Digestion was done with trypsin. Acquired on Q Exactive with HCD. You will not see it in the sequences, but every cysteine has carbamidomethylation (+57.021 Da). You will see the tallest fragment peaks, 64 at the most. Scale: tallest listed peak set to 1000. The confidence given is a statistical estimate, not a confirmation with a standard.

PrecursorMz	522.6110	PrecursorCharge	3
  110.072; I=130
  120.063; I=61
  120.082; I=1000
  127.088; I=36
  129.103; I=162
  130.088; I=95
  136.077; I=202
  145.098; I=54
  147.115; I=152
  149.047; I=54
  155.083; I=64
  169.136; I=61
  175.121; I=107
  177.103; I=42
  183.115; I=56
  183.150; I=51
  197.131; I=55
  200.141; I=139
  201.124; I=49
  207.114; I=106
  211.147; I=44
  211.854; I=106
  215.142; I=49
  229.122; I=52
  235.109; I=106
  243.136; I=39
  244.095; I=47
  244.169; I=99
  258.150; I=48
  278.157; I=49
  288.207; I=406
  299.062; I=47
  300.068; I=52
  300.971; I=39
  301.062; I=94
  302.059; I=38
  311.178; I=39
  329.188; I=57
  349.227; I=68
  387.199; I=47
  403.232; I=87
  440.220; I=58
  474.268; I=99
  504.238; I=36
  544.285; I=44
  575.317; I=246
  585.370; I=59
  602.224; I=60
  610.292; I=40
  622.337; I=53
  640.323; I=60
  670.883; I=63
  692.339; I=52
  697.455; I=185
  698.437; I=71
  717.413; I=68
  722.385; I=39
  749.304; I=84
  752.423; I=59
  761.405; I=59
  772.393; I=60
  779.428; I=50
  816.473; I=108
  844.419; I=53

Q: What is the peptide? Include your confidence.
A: LPVNESFGFTADLR
Estimated confidence: confident

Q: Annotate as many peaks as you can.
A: F immonium = 120.082; y1 = 175.121; a2 = 183.150; b2 = 211.147; y4-NH3++ = 229.122; y2 = 288.207; y3 = 403.232; y4 = 474.268; y5 = 575.317; b6 = 640.323; y6 = 722.385; y7-H2O = 761.405; b8 = 844.419

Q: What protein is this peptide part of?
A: Elongation factor 2 (EEF2, P13639), residues 788 to 801.

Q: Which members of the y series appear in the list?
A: y1, y2, y3, y4, y5 and y6.

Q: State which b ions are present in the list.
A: b2, b6 and b8.

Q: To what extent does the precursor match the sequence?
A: That is an error of +14.4 ppm, since the calculated m/z is 522.6035.